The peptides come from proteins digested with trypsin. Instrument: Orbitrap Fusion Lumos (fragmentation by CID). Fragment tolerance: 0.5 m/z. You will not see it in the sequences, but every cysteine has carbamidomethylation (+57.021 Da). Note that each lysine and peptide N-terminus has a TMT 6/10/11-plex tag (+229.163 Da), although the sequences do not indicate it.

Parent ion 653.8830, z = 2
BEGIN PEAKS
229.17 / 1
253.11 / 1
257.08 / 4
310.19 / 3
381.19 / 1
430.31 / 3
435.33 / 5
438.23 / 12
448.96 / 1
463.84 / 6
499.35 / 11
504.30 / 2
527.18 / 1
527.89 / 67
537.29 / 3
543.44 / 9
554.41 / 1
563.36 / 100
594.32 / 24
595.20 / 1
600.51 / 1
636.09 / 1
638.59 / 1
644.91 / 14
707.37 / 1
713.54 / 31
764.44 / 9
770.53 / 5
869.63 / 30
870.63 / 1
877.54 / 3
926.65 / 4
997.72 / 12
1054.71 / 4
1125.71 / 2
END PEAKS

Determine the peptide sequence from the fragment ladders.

The neutral mass of the precursor (m/z 653.8830, 2+) is 1305.751 Da.

Reading the y ions from the C-terminus, with water plus a proton (19.018) as the start:
y(n) 310.19: +291.17 = possibly C(+57.02) + M, or Q + Y
y(n) 381.19: +71.00 = A
y(n) 438.23: +57.04 = G
y(n) 537.29: +99.06 = V
y(n) 594.32: +57.03 = G
y(n) 764.44: +170.12 = possibly A + V, or G + L/I
y(n) 877.54: +113.10 = L/I
From the last y ion to the whole peptide (MH+): 429.22 = possibly A + E, or L/I + S, or T + V, after taking off the terminal +229.16

b series from the N-terminal end, starting value H+ (1.007):
b2 430.31: +429.30 = possibly A + E, or L/I + S, or T + V, after taking off the terminal +229.16
b3 543.44: +113.13 = L/I
b5 713.54: +170.10 = possibly A + V, or G + L/I
b6 770.53: +56.99 = G
b7 869.63: +99.10 = V
b8 926.65: +57.02 = G
b9 997.72: +71.07 = A
b10 1054.71: +56.99 = G
b11 1125.71: +71.00 = A
Spacing between the final b ion and MH+ minus water: 163.04 = Y

Reading, N- to C-terminus: [429.30 Da]L[170.10 Da]GVGAGAY (unresolved stretches are given as masses). L is written for L/I.

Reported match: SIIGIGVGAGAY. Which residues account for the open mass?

429.30 Da is [+229.1629]-SI, whose residues add up to 429.279.
170.10 Da is GI, whose residues add up to 170.106.
The whole peptide comes to 1305.750 Da, against 1305.751 measured.

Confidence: near certain, 99%
Identified fragments:
ion	m/z
y3	310.19
y4	381.19
b2	430.31
y5	438.23
y6	537.29
b3	543.44
y7	594.32
y7 13C	595.20
prec-H2O++	644.91
b5	713.54
y9	764.44
b6	770.53
b7	869.63
b7 13C	870.63
y10	877.54
b8	926.65
b9	997.72
b10	1054.71
b11	1125.71